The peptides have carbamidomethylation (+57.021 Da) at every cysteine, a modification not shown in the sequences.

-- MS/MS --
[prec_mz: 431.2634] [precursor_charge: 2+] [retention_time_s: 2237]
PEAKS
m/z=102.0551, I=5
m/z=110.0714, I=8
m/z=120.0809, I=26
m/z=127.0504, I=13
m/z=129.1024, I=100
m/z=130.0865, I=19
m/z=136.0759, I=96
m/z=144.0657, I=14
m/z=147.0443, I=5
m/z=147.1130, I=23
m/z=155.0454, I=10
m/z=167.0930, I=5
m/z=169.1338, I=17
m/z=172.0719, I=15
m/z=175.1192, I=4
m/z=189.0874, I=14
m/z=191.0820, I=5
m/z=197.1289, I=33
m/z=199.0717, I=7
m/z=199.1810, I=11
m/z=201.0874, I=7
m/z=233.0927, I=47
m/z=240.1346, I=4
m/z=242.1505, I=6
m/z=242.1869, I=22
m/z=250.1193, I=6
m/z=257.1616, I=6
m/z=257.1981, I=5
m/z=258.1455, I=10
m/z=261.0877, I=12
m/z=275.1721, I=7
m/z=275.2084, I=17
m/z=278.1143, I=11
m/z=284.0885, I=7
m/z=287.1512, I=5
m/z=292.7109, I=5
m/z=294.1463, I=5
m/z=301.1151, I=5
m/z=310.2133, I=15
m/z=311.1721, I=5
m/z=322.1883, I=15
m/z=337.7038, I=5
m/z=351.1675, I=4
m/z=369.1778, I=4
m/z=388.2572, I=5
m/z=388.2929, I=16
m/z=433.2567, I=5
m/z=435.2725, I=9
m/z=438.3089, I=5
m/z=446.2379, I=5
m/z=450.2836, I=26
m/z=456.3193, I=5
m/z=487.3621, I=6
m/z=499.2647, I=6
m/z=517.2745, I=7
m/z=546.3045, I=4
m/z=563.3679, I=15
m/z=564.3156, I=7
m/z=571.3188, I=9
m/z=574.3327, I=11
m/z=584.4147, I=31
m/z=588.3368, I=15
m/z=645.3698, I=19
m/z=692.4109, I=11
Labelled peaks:
147.11: y1+ +K
275.21: y2+ +K
388.29: y3+ +L
487.36: y4+ +V
584.41: y5+ +P
292.71: y5++
278.11: b2+ +YN
129.10: y1-H2O+
130.09: y1-NH3+
257.20: y2-H2O+
261.09: b2-NH3+
250.12: a2+
310.21: int PVL
311.17: int NPV
438.31: int PVLK
136.08: immonium Y
Proposed peptides:
* YNPVLKK | confident
Modifications: none
Chemical formula: C41H68N10O10
Precursor mass error: +0.3 ppm
Intensity explained: 42%
Cleavages seen: 5 of 6
From protein: Large ribosomal subunit protein bL33 (rpmG, Q8RHH9)
Taxon: Fusobacterium nucleatum
Probable second peptide in the scan: GNEIFRK (2+), giving b2+ 172.07, b3+ 301.12, y3+ 450.28, y4+ 563.37, y5+ 692.41

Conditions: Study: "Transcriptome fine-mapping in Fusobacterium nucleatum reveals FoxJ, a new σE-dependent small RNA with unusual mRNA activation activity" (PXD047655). The sample was prepared from Fusobacterium nucleatum subsp. nucleatum ATCC 23726. Experimental condition: strain: ATCC 23726; material: cells; genome: NZ_CP028109.1. Proteolytic enzyme: trypsin. For these measurements the instrument was Orbitrap Fusion and fragmentation was done by HCD.